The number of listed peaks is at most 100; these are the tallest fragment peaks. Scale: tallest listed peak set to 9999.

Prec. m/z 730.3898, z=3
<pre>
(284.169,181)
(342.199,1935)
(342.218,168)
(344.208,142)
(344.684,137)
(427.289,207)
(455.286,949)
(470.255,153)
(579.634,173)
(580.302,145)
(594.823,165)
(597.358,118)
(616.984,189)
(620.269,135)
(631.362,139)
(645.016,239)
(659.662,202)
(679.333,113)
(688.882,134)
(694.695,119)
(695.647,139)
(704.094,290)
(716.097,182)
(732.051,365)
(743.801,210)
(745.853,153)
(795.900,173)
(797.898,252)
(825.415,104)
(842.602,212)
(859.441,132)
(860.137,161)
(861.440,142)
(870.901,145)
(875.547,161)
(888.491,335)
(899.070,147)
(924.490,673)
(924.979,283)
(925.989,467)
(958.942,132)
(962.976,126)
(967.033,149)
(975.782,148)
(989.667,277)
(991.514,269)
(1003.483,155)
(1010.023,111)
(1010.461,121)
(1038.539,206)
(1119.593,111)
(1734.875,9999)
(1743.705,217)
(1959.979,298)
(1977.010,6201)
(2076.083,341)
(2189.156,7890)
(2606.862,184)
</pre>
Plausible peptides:
  IVEIPFNSTNK(cm)YQLSIHK, probability 0.40
Peak labels:
y14 1734.88
p 2189.16
y16 1977.01
b3 342.20
b4 455.29
y15(2+) 924.49
y17 2076.08
y7 888.49
y16-NH3 1959.98
a4 427.29
y17(2+) 1038.54
y2 284.17
y9(2+) 594.82
y14-NH3(2+) 859.44

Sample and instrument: The sample is from Mus musculus. Experimental condition: material: kidney. The digest was prepared with trypsin. Acquisition was done on timsTOF Pro. Multiply charged fragments may be listed at their singly charged m/z, since the data were charge-deconvoluted.